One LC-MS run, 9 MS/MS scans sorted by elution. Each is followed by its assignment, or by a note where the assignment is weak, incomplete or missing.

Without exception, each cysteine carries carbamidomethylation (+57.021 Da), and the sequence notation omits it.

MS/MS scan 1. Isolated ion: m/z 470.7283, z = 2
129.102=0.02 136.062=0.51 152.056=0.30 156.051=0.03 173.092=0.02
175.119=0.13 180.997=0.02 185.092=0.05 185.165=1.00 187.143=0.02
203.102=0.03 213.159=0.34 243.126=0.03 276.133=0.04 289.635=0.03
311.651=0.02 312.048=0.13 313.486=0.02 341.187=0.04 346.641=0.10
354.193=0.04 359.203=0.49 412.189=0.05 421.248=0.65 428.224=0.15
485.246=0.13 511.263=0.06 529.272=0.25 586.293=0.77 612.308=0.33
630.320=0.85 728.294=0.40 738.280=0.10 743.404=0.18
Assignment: VLTTS[Phospho]PSR 0.90
Calculated mass: 939.4427 Da
Order not shown by the fragments: V1-L2, T3-S5, P6-S7
Peak assignments:
* 175.119 = y1
* 185.092 = PS internal
* 185.165 = a2
* 203.102 = TT internal
* 213.159 = b2
* 341.187 = y3-H2O
* 359.203 = y3
* 412.189 = y7-H2O^2
* 428.224 = y4-H3PO4
* 529.272 = y5-H3PO4
* 630.320 = y6-H3PO4
* 728.294 = y6
* 743.404 = y7-H3PO4

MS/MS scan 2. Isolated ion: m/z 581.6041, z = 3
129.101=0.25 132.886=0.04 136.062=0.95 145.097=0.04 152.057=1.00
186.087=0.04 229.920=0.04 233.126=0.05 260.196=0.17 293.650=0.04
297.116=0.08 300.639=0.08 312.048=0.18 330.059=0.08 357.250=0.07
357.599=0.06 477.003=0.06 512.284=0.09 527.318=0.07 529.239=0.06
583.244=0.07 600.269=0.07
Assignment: QGQSQAASSSSVTS[Phospho]PIK 0.65 / QGQSQAASSSSVT[Phospho]SPIK 0.10
Peak assignments for the leading candidate:
* 129.101 = y1-H2O
* 186.087 = b2
* 260.196 = y2
* 297.116 = b3-NH3
* 357.250 = y3
* 527.318 = y5-H3PO4
* 529.239 = b5
* 583.244 = b6-NH3
* 600.269 = b6

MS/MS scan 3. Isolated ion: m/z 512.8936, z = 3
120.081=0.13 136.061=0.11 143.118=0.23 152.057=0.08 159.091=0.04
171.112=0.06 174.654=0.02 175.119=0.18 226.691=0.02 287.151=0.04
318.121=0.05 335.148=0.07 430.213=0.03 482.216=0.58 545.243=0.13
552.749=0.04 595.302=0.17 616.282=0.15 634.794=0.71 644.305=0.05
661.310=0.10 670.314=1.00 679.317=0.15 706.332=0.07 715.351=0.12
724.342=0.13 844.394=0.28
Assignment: VAFRGS[Phospho]DEIFCR 0.99
Calculated mass: 1535.6592 Da
Order not shown by the fragments: V1-A2, F3-D7
Peak assignments:
* 120.081 = imm. F
* 143.118 = a2
* 171.112 = b2
* 175.119 = y1
* 318.121 = y2-NH3
* 335.148 = y2
* 482.216 = y3
* 595.302 = y4
* 634.794 = y10-H3PO4^2
* 670.314 = y11-H3PO4^2
* 706.332 = y5-H2O
* 715.351 = b7-H3PO4
* 724.342 = y5
* 844.394 = b8-H3PO4

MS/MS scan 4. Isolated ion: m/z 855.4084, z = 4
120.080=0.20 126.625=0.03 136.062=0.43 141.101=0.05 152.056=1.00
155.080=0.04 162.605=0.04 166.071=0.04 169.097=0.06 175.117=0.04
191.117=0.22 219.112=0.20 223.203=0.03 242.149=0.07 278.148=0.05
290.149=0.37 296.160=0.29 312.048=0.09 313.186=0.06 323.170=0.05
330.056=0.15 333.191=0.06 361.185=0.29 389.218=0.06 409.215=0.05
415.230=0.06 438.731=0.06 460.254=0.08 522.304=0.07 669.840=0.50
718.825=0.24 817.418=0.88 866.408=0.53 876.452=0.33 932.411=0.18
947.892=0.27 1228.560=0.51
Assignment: AFAAVPTSHPPEDAPAQPPTPGPAAS[Phospho]PEQLSFR 0.90
Calculated mass: 3417.6031 Da
Order not shown by the fragments: A1-F2, P6-Q17, P18-T20, P21-S26, P27-Q29, S31-F32
Peak assignments:
* 120.080 = imm. F
* 141.101 = AP-CO internal
* 155.080 = PG internal
* 169.097 = AP internal
* 175.117 = y1
* 191.117 = a2
* 219.112 = b2
* 242.149 = QL internal
* 278.148 = PPT-H2O internal
* 290.149 = b3
* 296.160 = PPT internal
* 323.170 = QPP internal
* 333.191 = a4
* 361.185 = b4
* 389.218 = FAAV internal
* 409.215 = y3
* 438.731 = y7^2
* 460.254 = b5
* 522.304 = y4
* 669.840 = y13-H3PO4^2
* 718.825 = y13^2
* 817.418 = y16-H3PO4^2
* 866.408 = y16^2
* 876.452 = y7

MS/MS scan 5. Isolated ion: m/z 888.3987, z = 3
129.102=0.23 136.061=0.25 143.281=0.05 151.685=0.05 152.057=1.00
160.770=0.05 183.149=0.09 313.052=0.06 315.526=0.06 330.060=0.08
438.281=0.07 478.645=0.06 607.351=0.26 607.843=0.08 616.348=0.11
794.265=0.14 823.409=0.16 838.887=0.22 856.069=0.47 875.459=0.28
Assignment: T[Phospho]LDRS[Phospho]GDLGDMEPLKGTTPLMQK 0.60
Peak assignments:
* 129.102 = y1-H2O
* 607.351 = y11^2
* 616.348 = y5
* 823.409 = y15^2
* 875.459 = y8

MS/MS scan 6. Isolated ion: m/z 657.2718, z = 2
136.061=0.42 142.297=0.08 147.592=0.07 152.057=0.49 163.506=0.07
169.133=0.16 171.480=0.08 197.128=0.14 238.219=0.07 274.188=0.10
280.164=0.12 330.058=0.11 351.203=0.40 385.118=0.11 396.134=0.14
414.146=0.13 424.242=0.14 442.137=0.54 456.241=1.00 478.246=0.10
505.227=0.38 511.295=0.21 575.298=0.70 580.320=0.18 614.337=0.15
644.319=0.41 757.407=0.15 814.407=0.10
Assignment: CSGPGLS[Phospho]PGM[Oxidation]VR 0.95
Calculated mass: 1312.5305 Da
Order not shown by the fragments: C1-G3, P4-S7, G9-M10, V11-R12
Peak assignments:
* 274.188 = y2
* 456.241 = y9-H3PO4^2
* 478.246 = y4
* 505.227 = y9^2
* 511.295 = y5-CH4SO
* 575.298 = y5
* 644.319 = y6-H3PO4
* 757.407 = y7-H3PO4

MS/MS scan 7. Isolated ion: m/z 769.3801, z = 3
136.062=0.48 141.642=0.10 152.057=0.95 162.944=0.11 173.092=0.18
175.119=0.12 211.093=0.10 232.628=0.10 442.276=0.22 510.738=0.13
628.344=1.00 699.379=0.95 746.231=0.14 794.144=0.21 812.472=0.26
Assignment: TALPTSGSS[Phospho]AGELELLAGEVPAR 0.25 / TALPTSGS[Phospho]SAGELELLAGEVPAR 0.25 / TALPTS[Phospho]GSSAGELELLAGEVPAR 0.25 / TALPT[Phospho]SGSSAGELELLAGEVPAR 0.15
Peak assignments for the leading candidate:
* 173.092 = b2
* 175.119 = y1
* 442.276 = y4
* 628.344 = y6
* 699.379 = y7
* 812.472 = y8

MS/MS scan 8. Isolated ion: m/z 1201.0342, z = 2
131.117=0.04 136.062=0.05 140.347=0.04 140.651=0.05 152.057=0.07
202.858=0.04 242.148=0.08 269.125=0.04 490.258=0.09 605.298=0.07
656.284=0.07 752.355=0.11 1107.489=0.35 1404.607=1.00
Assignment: LQTTDNLLPMS[Phospho]PEEFDEVSR 0.90
Calculated mass: 2400.0556 Da
Order not shown by the fragments: L1-Q2, T3-S11, P12-E14, F15-D16, E17-R20
Peak assignments:
* 242.148 = b2
* 490.258 = y4
* 656.284 = b6-NH3
* 752.355 = y6
* 1107.489 = y9
* 1404.607 = y12-H3PO4

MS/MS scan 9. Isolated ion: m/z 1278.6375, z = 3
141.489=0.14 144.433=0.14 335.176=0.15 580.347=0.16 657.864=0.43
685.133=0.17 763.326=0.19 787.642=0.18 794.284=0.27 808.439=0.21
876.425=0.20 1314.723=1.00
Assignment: LQGELLPTYTHYLPPGS[Phospho]PTPYNPPLAGAPMPLTHL 0.20 / LQGELLPTYTHYLPPGSPT[Phospho]PYNPPLAGAPMPLTHL 0.15 / LQGELLPTYTHY[Phospho]LPPGSPTPYNPPLAGAPMPLTHL 0.10 / LQGELLPTY[Phospho]THYLPPGSPTPYNPPLAGAPMPLTHL 0.05
Peak assignments for the leading candidate:
* 580.347 = y5
* 657.864 = y13^2
* 808.439 = y7
* 1314.723 = y13

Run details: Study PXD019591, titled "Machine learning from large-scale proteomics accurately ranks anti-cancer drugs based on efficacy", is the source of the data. Organism: Homo sapiens. Sample conditions: material: cancer cell line. Protease: trypsin. Spectra from Q Exactive Plus.